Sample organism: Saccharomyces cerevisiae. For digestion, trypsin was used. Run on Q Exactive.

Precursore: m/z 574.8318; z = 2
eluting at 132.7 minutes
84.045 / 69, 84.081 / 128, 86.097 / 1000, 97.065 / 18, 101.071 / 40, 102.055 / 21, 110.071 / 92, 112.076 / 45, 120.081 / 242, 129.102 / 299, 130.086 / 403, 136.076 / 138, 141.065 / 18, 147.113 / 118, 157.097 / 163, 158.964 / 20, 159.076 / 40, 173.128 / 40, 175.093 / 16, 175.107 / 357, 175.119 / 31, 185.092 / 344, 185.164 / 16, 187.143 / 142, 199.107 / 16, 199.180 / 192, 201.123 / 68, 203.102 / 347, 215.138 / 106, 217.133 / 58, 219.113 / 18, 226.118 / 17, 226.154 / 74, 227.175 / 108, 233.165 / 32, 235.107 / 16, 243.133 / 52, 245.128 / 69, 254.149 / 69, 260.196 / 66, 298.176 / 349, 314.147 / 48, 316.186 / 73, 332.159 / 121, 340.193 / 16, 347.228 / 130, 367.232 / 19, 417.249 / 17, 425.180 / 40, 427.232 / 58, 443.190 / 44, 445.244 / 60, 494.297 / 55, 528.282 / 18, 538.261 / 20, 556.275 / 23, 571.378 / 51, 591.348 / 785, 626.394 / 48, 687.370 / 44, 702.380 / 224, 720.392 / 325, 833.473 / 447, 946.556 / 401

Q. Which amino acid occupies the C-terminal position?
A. Lysine [K].

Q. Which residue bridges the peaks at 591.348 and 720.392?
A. The difference is 129.044, which corresponds to glutamate (E), residue mass 129.043.

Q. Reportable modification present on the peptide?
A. No, none.

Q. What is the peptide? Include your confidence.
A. TTLLEPFSLK
ID confidence: 99%

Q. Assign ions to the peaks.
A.
147.113: y1
260.196: y2
347.228: y3
494.297: y4
591.348: y5
720.392: y6
833.473: y7
946.556: y8
203.102: b2
316.186: b3
129.102: y1-18
130.086: y1-17
702.380: y6-18
185.092: b2-18
298.176: b3-18
175.107: a2
173.128: int. SL-28
187.143: int. TL-28
199.180: int. LL-28
201.123: int. SL
215.138: int. TL
217.133: int. PF-28
227.175: int. LL
235.107: int. FS
243.133: int. LE
245.128: int. PF
314.147: int. PFS-18
332.159: int. PFS
445.244: int. PFSL
84.045: E-18 immonium
84.081: K-17 immonium
86.097: L/I immonium
102.055: E immonium
120.081: F immonium

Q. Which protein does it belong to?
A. Protein COS1 (COS1, P53822), residues 157 to 166; the same sequence is also encoded elsewhere (other genes: 6).

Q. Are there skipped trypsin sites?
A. No, none.

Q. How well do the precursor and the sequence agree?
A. The m/z should be 574.8317 in theory, so the error is +0.1 ppm.

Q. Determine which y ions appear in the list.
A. y1, y2, y3, y4, y5, y6, y7 and y8.